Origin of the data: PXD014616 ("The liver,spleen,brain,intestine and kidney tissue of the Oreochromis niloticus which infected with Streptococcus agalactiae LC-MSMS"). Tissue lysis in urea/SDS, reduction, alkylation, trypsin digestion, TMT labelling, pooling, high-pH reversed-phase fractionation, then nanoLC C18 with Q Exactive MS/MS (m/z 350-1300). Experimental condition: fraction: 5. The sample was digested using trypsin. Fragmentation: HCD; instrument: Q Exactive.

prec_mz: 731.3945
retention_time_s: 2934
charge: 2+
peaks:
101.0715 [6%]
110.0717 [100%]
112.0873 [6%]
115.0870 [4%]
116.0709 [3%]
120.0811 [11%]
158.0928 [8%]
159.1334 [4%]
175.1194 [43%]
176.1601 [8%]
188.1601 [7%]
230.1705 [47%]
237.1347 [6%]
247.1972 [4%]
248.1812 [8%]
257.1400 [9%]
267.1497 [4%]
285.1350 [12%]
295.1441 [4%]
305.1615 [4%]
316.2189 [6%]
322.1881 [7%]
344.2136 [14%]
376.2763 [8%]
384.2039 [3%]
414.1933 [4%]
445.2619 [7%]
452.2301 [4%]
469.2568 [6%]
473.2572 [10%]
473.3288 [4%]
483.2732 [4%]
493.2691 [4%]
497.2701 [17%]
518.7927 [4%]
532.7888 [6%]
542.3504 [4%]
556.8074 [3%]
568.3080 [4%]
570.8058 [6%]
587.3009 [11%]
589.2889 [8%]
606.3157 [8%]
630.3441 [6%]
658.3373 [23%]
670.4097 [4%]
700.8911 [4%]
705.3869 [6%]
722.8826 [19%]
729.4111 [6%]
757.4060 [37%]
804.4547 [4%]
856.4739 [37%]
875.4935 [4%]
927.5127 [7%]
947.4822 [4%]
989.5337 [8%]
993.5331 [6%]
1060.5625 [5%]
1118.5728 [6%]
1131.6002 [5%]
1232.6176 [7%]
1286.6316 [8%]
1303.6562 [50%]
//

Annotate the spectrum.
y1 +R	175.1194
y2 +F	322.1881
y3 +F	469.2568
y4 +H	606.3157
y5 +V	705.3869
y6 +V	804.4547
y7 +A	875.4935
y8 +N	989.5337
y9 +E	1118.5728
b1 +(+229.16)-N	344.2136
b2 +E	473.2572
b3 +N	587.3009
b4 +A	658.3373
b5 +V	757.4060
b6 +V	856.4739
b7 +H	993.5331
b7++	497.2701
b8++ +F	570.8058
y1-NH3	158.0928
y2-NH3	305.1615
y3-NH3	452.2301
y4-NH3	589.2889
a1	316.2189
a2	445.2619
a4	630.3441
a5	729.4111
precursor-NH3++	722.8826
int(VH)	237.1347
int(HF-CO)	257.1400
int(FF-CO)	267.1497
int(HF)	285.1350
int(FF)	295.1441
int(VHF)	384.2039
int(VVHF)	483.2732
Imm-H	110.0717
Imm-R-NH3	112.0873
Imm-F	120.0811
cleaved tag	230.1705

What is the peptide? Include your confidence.
(+229.16)-NENAVVHFFR
Probability correct: 99%

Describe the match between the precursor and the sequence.
Error in ppm: +1.2 (calculated m/z 731.3936).

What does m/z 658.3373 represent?
The peak at m/z 658.3373 is assigned to b4, which represents the first 4 residues (NENA), charge 1+.